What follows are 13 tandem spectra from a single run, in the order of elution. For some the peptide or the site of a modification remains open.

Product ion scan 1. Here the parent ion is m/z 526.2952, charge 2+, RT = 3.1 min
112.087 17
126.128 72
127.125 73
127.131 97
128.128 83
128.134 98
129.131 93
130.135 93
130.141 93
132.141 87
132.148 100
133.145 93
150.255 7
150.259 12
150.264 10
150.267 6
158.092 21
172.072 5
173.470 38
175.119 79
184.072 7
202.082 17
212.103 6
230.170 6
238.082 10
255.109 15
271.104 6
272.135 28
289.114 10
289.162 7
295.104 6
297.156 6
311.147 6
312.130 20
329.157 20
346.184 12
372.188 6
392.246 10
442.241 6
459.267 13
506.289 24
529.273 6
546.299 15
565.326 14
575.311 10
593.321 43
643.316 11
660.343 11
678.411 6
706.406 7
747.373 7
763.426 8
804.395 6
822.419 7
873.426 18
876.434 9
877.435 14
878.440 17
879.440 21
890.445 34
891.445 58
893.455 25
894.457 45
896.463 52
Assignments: {"175.119": "y1", "289.162": "y2", "346.184": "y3", "459.267": "y4", "546.299": "y5", "660.343": "y6", "392.246": "b1", "506.289": "b2", "593.321": "b3", "706.406": "b4", "763.426": "b5", "158.092": "y1-NH3", "272.135": "y2-NH3", "329.157": "y3-NH3", "442.241": "y4-NH3", "529.273": "y5-NH3", "643.316": "y6-NH3", "575.311": "b3-H2O", "565.326": "a3", "678.411": "a4", "112.087": "R-NH3 immonium"}
Best candidate: [+304.2054]-SNSLGNR
Match probability: 0.95
Matched intensity: 20% | Bonds covered: 6 of 6 | From protein: mRNA-binding protein PUF3 (PUF3, Q07807)

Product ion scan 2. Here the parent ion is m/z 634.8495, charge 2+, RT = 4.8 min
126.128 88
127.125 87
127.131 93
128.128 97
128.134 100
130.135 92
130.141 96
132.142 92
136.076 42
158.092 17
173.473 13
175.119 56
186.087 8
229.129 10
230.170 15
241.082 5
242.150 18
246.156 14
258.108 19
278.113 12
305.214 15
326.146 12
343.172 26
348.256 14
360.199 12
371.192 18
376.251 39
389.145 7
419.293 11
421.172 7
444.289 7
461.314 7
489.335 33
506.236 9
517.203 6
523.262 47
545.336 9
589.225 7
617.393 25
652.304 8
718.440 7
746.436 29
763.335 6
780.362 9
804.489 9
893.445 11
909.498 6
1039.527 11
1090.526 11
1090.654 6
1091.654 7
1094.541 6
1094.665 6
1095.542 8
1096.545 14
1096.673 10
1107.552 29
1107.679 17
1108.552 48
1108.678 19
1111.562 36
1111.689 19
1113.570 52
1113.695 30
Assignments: {"175.119": "y1", "246.156": "y2", "360.199": "y3", "523.262": "y4", "652.304": "y5", "780.362": "y6", "893.445": "y7", "376.251": "b1", "489.335": "b2", "617.393": "b3", "746.436": "b4", "909.498": "b5", "158.092": "y1-NH3", "229.129": "y2-NH3", "343.172": "y3-NH3", "506.236": "y4-NH3", "763.335": "y6-NH3", "348.256": "a1", "718.440": "a4", "371.192": "int IQE", "421.172": "int QEY", "136.076": "Y immonium", "305.214": "cleaved tag"}
Best candidate: [+304.2054]-AIQEYNAR
Match probability: 0.99
Matched intensity: 27% | Bonds covered: 7 of 7 | From protein: ARS-binding factor 2, mitochondrial (ABF2, Q02486)

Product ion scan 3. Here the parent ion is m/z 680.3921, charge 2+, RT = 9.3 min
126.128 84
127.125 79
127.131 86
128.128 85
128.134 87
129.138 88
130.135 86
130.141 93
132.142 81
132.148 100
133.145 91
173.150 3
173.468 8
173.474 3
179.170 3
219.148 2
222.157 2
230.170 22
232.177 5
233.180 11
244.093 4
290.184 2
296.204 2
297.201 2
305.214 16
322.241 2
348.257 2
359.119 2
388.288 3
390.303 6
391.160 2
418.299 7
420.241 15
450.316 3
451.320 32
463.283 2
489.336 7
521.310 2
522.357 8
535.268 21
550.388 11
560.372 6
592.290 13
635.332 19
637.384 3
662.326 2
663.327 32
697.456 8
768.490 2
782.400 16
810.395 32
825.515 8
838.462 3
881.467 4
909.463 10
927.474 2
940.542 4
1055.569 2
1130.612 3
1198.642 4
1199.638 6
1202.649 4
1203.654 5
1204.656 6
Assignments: {"451.320": "y1", "550.388": "y2", "697.456": "y3", "768.490": "y4", "825.515": "y5", "940.542": "y6", "420.241": "b1", "535.268": "b2", "592.290": "b3", "663.327": "b4", "810.395": "b5", "909.463": "b6", "635.332": "a4", "782.400": "a5", "881.467": "a6", "305.214": "cleaved tag"}
Best candidate: [+304.2054]-DDGAFVK[+304.2054]
Match probability: 0.90
Matched intensity: 18% | Bonds covered: 6 of 6 | From protein: Large ribosomal subunit protein uL16 (RPL10, P41805)

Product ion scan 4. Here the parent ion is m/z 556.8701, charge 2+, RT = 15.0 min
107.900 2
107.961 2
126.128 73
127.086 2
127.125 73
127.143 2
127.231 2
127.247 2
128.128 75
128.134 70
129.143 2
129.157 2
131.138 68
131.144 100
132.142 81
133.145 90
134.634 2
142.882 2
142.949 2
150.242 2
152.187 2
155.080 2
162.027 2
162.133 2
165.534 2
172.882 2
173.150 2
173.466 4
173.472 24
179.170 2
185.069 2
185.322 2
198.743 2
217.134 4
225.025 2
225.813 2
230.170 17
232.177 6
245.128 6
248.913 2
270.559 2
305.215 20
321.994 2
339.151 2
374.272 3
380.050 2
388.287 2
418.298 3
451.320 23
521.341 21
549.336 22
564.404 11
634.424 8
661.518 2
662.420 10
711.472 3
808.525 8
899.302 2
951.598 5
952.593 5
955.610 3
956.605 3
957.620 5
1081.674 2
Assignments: no ion series assigned
Best candidate: no reliable match

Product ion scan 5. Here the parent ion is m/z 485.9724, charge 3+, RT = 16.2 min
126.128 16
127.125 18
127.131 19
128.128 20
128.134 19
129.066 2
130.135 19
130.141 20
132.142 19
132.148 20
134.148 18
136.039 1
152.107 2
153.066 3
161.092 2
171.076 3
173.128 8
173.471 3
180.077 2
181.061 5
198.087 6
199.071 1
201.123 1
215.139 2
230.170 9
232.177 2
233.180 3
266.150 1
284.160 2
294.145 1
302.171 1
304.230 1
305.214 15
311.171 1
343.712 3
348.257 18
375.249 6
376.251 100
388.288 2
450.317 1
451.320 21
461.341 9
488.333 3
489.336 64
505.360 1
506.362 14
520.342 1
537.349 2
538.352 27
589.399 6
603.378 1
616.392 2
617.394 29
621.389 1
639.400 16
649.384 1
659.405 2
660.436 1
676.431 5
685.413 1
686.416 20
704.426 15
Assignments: {"451.320": "y1", "538.352": "y2", "639.400": "y3", "376.251": "b1", "489.336": "b2", "617.394": "b3", "704.426": "b4", "520.342": "y2-H2O", "621.389": "y3-H2O", "686.416": "b4-H2O", "348.257": "a1", "461.341": "a2", "589.399": "a3", "676.431": "a4", "173.128": "int SL-CO", "201.123": "int SL", "215.139": "int LT", "284.160": "int SLT-H2O", "302.171": "int SLT", "305.214": "cleaved tag"}
Best candidate: [+304.2054]-ALQSLTSK[+304.2054]
Match probability: 0.99
Matched intensity: 57% | Bonds covered: 7 of 7

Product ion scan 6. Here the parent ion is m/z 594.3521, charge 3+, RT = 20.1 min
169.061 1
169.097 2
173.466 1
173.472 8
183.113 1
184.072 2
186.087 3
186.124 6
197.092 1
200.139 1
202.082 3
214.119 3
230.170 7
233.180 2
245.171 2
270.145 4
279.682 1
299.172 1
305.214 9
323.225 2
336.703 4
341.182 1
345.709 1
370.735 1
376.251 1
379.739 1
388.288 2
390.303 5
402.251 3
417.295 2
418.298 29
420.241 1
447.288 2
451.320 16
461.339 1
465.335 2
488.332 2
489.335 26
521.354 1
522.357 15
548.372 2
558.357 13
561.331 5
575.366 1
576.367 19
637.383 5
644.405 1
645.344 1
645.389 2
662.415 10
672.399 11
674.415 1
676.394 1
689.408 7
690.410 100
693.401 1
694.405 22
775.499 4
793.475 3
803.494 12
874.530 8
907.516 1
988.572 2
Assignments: {"451.320": "y1", "522.357": "y2", "637.383": "y3", "694.405": "y4", "793.475": "y5", "907.516": "y6", "418.298": "b1", "489.335": "b2", "576.367": "b3", "690.410": "b4", "803.494": "b5", "874.530": "b6", "988.572": "b7", "676.394": "y4-H2O", "558.357": "b3-H2O", "672.399": "b4-H2O", "390.303": "a1", "461.339": "a2", "548.372": "a3", "662.415": "a4", "775.499": "a5", "184.072": "int SN-H2O", "186.087": "int AN", "186.124": "int NV-CO", "202.082": "int SN", "214.119": "int NV", "299.172": "int NLA", "305.214": "cleaved tag"}
Best candidate: [+304.2054]-LASNLANVGDAK[+304.2054]
Match probability: 0.99
Matched intensity: 81% | Bonds covered: 11 of 11 | From protein: Homocysteine/cysteine synthase (MET17, P06106)

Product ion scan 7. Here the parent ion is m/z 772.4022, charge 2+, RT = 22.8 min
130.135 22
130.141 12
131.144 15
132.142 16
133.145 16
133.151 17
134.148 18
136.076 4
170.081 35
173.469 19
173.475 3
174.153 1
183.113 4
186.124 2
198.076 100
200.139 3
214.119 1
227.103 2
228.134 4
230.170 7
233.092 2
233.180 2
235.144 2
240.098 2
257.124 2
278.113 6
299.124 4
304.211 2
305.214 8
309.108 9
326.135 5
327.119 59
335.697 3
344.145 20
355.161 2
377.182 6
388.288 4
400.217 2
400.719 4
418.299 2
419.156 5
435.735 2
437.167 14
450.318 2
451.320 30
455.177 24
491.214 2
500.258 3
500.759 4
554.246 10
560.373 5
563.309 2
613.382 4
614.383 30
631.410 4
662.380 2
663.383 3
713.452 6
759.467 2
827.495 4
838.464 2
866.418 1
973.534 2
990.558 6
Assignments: no ion series assigned
Best candidate: no peptide assigned

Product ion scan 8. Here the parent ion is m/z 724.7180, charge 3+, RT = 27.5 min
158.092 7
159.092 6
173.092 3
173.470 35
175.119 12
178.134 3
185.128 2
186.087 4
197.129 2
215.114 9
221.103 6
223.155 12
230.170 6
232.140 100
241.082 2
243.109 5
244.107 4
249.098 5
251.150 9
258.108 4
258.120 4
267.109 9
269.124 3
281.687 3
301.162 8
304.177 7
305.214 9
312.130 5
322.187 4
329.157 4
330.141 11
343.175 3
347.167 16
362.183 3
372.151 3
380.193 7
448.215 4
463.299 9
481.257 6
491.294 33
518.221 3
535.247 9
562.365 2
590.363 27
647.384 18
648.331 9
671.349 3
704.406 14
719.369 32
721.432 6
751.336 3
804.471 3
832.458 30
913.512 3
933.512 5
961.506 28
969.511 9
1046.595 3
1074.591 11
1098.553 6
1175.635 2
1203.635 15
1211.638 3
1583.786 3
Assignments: no ion series assigned
Best candidate: no peptide assigned

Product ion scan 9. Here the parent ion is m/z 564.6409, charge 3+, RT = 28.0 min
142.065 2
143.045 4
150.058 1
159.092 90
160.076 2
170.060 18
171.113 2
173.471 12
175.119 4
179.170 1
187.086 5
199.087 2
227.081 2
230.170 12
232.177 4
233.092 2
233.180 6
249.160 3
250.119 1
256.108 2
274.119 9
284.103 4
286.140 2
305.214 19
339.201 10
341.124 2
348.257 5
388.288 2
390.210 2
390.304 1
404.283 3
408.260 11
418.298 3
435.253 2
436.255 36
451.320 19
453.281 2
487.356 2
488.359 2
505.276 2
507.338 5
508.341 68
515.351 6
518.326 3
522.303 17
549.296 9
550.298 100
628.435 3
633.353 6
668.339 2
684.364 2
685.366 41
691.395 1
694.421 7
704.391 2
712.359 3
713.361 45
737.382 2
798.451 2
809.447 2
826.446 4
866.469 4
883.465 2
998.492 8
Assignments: {"451.320": "y1", "508.341": "y2", "694.421": "y3", "809.447": "y4", "866.469": "y5", "436.255": "b1", "550.298": "b2", "713.361": "b3", "826.446": "b4", "883.465": "b5", "998.492": "b6", "339.201": "y3-NH3²⁺", "408.260": "a1", "522.303": "a2", "685.366": "a3", "798.451": "a4", "171.113": "int LG", "286.140": "int LGD", "159.092": "W immonium", "305.214": "cleaved tag"}
Best candidate: [+304.2054]-MNYLGDWGK[+304.2054]
Match probability: 0.99
Matched intensity: 75% | Bonds covered: 8 of 8 | From protein: Arginine--tRNA ligase, cytoplasmic (YDR341C, Q05506)

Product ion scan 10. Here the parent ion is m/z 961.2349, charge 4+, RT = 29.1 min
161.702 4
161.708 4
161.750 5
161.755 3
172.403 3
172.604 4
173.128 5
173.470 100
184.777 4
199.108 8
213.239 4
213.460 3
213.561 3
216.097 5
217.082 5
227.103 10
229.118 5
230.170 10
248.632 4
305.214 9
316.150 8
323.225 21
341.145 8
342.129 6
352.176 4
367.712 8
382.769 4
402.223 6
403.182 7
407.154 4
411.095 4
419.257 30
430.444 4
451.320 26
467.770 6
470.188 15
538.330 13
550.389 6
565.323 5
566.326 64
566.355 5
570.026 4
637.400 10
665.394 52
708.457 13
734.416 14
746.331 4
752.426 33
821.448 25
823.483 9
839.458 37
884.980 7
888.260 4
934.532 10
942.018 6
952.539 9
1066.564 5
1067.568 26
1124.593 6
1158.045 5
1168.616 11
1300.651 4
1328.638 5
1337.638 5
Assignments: no ion series assigned
Best candidate: not identified

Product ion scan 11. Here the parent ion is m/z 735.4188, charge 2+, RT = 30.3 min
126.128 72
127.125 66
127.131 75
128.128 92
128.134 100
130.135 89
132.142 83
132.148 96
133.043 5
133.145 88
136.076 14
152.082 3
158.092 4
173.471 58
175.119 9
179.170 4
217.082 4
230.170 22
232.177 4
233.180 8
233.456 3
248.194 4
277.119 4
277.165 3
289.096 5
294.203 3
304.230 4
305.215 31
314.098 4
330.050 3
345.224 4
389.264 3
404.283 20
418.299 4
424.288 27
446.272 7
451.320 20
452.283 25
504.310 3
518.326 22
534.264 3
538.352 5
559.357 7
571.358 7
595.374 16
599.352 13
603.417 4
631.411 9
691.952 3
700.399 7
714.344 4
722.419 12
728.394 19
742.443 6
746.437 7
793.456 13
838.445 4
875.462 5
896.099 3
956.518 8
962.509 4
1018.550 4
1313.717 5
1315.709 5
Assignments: {"451.320": "y1", "538.352": "y2", "595.374": "y3", "742.443": "y4", "1018.550": "y6", "452.283": "b1", "599.352": "b2", "728.394": "b3", "875.462": "b4", "424.288": "a1", "571.358": "a2", "700.399": "a3", "305.215": "cleaved tag"}
Best candidate: [+304.2054]-FFEFGSK[+304.2054]
Match probability: 0.90
Matched intensity: 15% | Bonds covered: 6 of 6 | From protein: mRNA-binding protein PUF3 (PUF3, Q07807)

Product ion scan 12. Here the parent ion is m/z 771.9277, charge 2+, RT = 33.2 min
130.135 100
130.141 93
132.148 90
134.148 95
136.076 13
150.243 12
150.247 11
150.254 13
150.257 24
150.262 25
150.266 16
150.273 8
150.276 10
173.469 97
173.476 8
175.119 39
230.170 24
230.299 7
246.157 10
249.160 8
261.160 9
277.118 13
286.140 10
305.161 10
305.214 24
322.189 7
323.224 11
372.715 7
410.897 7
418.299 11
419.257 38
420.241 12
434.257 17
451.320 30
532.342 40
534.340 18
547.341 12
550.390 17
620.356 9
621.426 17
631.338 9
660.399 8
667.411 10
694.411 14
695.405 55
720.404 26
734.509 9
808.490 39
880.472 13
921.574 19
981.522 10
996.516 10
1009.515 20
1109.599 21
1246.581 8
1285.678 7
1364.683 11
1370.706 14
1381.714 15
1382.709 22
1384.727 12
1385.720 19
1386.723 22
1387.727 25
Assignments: {"175.119": "y1", "322.189": "y2", "534.340": "y4", "720.404": "y6", "996.516": "y8", "1109.599": "y9", "434.257": "b1", "547.341": "b2", "694.411": "b3", "880.472": "b5", "1009.515": "b6", "305.161": "y2-NH3", "981.522": "a6", "305.214": "cleaved tag"}
Best candidate: [+304.2054]-EIFEGEVIFR
Match probability: 0.90
Matched intensity: 17% | Bonds covered: 8 of 9 | From protein: Large ribosomal subunit protein uL4m (YML6, P51998)

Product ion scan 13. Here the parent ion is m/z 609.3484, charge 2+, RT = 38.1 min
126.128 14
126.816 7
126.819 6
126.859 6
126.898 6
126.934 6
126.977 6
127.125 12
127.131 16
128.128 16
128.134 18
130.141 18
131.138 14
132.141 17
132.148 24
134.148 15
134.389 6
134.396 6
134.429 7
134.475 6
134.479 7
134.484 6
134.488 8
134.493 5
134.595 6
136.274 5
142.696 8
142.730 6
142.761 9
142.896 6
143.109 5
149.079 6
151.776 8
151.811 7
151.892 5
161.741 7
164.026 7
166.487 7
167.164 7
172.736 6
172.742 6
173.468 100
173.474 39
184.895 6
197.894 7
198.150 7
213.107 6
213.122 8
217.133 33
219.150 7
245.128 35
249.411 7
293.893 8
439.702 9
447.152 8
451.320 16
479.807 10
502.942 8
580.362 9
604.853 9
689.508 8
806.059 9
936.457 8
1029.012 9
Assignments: no ion series assigned
Best candidate: no confident match

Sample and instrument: The sample was prepared from Saccharomyces cerevisiae. Protease: trypsin. The fragments were produced by HCD.